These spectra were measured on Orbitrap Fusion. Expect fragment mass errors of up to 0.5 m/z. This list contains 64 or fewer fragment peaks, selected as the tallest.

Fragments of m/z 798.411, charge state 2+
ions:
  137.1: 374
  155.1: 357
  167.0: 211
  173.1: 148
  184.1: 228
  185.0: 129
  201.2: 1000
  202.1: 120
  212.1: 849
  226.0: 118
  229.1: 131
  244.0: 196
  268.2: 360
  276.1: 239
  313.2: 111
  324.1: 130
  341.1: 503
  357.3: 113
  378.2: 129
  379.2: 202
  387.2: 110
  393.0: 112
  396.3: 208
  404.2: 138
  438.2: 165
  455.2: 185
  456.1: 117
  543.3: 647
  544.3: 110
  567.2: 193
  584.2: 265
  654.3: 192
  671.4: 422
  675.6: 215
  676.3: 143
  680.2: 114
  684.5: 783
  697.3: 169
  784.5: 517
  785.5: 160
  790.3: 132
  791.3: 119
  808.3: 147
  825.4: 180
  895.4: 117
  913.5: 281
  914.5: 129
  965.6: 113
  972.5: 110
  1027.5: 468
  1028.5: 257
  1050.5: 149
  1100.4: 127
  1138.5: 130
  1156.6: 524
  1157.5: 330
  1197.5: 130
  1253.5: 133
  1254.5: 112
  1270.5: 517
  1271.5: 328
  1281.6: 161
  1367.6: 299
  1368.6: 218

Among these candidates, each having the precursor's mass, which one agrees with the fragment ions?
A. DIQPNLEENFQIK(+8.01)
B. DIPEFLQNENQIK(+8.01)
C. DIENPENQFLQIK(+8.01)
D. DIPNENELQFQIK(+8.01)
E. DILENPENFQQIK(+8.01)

It is D, DIPNENELQFQIK(+8.01). Per candidate, the matched b and y ions number 9 for A, 8 for B, 9 for C, 14 for D and 11 for E.

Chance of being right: 0.99
Peak assignments: y1-H2O 137.1 | y1 155.1 | a2 201.2 | b2 229.1 | y2 268.2 | y3-H2O 378.2 | y3-NH3 379.2 | y3 396.3 | y4 543.3 | y4 13C 544.3 | y5-NH3 654.3 | y5 671.4 | y11^2+ 684.5 | y6 784.5 | y6 13C 785.5 | y7 913.5 | y7 13C 914.5 | y8 1027.5 | y8 13C 1028.5 | y9-H2O 1138.5 | y9 1156.6 | y9 13C 1157.5 | y10 1270.5 | y10 13C 1271.5 | y11 1367.6 | y11 13C 1368.6